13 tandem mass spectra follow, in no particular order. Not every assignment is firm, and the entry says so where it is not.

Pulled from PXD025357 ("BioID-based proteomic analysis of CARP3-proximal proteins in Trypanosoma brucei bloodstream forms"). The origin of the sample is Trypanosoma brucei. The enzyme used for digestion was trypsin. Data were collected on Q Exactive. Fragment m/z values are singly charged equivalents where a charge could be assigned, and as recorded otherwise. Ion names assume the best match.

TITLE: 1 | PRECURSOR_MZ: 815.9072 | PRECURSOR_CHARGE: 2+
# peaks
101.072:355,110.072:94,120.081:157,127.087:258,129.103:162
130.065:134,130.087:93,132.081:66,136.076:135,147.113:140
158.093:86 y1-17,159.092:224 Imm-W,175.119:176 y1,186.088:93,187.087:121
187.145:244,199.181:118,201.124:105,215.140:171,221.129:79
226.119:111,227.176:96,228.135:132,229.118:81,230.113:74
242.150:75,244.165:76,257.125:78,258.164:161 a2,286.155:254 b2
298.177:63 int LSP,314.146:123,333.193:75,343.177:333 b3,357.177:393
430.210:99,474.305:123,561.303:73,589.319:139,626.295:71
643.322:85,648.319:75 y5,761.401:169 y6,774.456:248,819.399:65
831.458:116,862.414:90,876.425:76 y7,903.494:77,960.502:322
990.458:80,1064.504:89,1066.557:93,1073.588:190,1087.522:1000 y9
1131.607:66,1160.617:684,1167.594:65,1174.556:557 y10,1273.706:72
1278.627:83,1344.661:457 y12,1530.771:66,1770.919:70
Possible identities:
1. VWGLSPNDLC[Carbamidomethyl]EIAR as its M+1 isotope (almost certain, 99%)
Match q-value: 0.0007

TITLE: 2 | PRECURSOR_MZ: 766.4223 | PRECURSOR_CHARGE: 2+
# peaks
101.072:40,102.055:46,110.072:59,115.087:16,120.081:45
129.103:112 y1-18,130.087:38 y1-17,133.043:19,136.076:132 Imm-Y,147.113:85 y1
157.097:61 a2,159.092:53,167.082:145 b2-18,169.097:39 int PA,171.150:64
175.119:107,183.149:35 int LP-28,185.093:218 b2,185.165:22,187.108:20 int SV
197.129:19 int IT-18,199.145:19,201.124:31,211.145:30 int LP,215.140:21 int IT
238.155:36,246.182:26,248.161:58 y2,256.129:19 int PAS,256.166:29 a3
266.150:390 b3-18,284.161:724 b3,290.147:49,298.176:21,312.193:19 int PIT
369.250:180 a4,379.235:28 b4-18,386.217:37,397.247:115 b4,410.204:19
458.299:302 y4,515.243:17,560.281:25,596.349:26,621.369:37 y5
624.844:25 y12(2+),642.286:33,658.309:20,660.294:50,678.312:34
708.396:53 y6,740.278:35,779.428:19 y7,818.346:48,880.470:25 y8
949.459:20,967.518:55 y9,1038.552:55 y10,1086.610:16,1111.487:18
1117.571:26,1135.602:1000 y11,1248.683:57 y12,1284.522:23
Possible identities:
1. PSVLPASTASYPITK (almost certain, 99%)
Precursor error: +0.4 ppm; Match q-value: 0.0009; Cleavage: one end was not made by the enzyme

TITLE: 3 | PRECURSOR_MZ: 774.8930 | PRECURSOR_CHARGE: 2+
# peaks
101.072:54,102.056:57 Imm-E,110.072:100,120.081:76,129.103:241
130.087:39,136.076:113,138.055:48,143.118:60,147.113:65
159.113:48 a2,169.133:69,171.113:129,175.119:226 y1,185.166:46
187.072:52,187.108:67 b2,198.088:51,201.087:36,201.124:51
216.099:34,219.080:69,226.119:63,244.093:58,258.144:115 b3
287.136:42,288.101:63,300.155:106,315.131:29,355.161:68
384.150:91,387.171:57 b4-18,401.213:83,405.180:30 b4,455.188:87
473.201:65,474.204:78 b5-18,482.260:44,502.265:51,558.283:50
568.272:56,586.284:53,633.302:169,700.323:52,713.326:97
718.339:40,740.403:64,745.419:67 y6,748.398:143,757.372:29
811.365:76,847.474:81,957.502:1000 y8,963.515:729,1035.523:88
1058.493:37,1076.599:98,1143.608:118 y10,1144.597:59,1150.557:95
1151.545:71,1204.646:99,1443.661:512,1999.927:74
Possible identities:
1. SVAM[Oxidation]SVPDNELITR as its M+1 isotope (more likely than not, 75%)
2. ASGEGALPQEYTVVK (less likely, 10%)
3. another sequence or form (less likely, 15%)
More than one sequence is compatible with the scan.

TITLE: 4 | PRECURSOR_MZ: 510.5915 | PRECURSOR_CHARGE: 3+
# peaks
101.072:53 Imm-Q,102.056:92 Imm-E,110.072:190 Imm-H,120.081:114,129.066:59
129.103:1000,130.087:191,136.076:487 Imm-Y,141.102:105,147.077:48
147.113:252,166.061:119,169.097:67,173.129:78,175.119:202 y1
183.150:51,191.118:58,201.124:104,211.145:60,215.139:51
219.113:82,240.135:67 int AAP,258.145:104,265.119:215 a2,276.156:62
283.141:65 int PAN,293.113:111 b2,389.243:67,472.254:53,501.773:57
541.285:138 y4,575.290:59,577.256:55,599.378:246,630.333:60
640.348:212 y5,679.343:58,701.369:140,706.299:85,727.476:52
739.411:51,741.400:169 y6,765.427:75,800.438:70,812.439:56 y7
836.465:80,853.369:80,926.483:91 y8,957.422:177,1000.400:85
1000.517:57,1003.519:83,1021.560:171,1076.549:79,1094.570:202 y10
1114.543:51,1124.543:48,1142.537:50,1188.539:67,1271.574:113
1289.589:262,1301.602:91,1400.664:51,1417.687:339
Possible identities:
1. YEAAPANATVTQHR as its M+1 isotope (almost certain, 99%)
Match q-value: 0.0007

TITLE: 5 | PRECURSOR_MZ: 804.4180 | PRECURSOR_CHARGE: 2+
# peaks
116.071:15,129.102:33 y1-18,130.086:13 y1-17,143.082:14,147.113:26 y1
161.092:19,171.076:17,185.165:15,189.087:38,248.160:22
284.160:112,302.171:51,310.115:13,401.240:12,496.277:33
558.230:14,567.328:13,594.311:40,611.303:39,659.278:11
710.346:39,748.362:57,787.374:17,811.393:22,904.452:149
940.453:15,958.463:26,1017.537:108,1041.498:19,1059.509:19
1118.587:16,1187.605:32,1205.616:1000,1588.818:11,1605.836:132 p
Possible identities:
1. KDSEASEIQTELKK as its M+2 isotope (about even, 45%)
2. KDSEASEIQ[Deamidated]TELKK as its M+1 isotope (less likely, 15%)
3. another sequence or form (about even, 40%)
The 1 Da shift has two readings: isotope or deamidation.

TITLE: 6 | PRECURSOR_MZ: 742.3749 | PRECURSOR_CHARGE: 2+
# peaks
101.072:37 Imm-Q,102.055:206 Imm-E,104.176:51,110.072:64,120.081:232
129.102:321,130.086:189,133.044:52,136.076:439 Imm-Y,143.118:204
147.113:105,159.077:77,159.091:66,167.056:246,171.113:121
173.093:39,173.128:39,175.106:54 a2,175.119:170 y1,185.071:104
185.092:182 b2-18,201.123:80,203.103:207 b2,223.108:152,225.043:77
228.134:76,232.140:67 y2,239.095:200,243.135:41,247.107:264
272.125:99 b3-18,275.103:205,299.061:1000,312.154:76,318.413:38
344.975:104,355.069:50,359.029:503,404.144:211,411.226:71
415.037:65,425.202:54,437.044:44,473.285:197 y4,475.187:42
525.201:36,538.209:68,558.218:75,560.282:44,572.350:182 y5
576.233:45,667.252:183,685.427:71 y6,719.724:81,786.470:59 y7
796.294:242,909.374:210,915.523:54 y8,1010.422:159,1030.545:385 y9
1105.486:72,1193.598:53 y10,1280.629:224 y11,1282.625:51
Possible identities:
1. TTSYDETLVLQGR as its M+1 isotope (almost certain, 99%)
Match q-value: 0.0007

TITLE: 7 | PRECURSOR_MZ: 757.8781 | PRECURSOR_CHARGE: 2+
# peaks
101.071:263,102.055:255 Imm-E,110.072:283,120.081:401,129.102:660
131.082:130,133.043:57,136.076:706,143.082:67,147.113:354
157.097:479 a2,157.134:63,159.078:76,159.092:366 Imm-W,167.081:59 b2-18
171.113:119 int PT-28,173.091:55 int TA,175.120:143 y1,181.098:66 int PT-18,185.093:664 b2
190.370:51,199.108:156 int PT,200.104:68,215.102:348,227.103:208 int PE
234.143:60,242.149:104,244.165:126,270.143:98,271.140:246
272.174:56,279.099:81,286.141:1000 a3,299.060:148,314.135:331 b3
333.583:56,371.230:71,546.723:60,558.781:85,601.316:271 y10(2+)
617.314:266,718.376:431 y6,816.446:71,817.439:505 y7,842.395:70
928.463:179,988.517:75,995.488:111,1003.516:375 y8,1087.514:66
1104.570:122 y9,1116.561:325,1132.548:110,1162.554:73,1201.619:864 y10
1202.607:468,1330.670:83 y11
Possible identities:
1. SPEPTWVTAEQ[Deamidated]LR (highly likely, 90%)
Precursor error: +0.2 ppm; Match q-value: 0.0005

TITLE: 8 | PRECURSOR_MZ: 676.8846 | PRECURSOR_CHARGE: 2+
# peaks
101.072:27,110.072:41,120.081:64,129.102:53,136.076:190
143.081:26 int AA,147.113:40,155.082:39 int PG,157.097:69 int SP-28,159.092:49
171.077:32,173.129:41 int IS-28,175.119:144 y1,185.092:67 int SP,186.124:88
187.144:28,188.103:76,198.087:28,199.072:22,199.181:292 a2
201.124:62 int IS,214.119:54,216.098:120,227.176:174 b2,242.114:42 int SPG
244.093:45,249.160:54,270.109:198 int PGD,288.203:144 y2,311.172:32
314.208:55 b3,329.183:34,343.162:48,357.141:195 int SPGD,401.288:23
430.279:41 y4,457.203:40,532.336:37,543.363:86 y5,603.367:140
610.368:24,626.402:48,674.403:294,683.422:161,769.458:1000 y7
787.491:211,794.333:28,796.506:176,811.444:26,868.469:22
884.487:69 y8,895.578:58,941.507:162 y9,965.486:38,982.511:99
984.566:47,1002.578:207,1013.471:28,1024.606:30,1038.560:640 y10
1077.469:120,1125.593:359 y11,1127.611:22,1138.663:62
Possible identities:
1. LISPGDPELAALR as its M+1 isotope (almost certain, 99%)
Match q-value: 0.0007

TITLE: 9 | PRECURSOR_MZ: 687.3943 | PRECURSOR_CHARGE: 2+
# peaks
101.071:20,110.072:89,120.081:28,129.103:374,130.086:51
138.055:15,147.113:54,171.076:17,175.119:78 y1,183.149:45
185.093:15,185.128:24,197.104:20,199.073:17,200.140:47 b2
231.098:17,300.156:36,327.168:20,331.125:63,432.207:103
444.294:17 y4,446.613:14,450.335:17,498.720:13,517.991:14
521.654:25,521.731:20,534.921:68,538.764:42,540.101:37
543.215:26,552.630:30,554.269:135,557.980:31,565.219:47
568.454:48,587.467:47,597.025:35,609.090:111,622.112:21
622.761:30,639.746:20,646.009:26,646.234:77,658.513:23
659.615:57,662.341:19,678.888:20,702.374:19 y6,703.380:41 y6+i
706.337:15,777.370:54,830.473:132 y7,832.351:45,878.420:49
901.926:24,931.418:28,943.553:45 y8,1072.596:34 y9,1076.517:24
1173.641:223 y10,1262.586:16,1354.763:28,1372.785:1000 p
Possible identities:
1. AKTELKEEGIVR as its M+1 isotope (highly likely, 90%)
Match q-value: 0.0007

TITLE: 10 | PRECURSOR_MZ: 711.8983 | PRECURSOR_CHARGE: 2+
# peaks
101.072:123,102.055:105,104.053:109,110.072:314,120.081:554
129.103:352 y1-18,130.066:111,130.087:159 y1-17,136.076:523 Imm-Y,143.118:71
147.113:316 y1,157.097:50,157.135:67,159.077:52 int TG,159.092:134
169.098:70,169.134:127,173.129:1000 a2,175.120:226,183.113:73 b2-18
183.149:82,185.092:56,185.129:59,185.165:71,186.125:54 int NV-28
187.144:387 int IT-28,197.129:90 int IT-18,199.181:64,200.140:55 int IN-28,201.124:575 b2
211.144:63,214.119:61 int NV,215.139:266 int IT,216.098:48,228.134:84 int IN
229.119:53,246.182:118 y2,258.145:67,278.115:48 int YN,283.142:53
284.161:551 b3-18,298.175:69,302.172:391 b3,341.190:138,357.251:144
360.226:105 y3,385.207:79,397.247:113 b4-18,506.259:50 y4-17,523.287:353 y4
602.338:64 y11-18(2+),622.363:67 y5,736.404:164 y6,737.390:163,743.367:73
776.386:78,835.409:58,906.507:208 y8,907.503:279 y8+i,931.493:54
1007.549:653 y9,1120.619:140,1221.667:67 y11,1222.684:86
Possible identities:
1. SITLTGINVYNVK as its M+1 isotope (more likely than not, 80%)
2. another sequence or form (less likely, 20%)

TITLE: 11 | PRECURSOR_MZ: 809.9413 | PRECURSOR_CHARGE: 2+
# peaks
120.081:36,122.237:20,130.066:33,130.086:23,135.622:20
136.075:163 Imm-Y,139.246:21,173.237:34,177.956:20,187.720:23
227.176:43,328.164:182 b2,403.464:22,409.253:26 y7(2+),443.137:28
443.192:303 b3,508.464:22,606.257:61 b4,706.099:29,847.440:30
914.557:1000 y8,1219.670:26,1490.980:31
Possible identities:
1. [Formyl]-WLDYVPPVVHPLR (about even, 40%)
2. another sequence or form (about even, 60%)

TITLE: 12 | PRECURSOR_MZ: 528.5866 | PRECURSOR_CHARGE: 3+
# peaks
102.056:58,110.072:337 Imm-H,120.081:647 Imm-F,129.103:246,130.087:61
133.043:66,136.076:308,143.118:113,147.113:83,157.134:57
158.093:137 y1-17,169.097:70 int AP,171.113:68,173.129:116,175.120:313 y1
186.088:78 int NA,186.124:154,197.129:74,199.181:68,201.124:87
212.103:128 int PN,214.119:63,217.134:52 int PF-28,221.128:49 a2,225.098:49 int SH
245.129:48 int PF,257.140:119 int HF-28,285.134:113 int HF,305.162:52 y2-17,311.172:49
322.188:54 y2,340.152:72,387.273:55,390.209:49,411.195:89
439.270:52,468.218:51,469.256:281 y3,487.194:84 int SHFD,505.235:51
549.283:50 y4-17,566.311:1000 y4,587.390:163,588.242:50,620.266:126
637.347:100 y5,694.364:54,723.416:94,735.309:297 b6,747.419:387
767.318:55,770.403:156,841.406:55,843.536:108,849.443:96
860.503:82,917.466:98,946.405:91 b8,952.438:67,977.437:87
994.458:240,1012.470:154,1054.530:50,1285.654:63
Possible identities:
1. FTSHFDPNAPFFR as its M+1 isotope (almost certain, 99%)
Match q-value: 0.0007

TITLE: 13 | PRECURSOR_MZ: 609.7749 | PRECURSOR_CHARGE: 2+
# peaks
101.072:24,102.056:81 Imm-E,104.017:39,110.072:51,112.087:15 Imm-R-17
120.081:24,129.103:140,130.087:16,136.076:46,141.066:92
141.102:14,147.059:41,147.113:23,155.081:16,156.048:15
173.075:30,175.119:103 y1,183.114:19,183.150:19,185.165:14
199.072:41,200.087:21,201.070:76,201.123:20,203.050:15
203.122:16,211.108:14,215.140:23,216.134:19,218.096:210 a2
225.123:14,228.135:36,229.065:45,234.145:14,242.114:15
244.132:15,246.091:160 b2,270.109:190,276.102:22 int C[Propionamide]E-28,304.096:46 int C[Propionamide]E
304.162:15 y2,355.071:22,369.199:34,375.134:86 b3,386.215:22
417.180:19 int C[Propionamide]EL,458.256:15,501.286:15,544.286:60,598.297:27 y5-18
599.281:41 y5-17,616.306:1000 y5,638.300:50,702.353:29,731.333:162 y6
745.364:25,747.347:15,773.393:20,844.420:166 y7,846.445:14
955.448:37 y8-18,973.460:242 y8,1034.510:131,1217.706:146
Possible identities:
1. AC[Propionamide]ELDPTNER (more likely than not, 75%)
2. another sequence or form (less likely, 25%)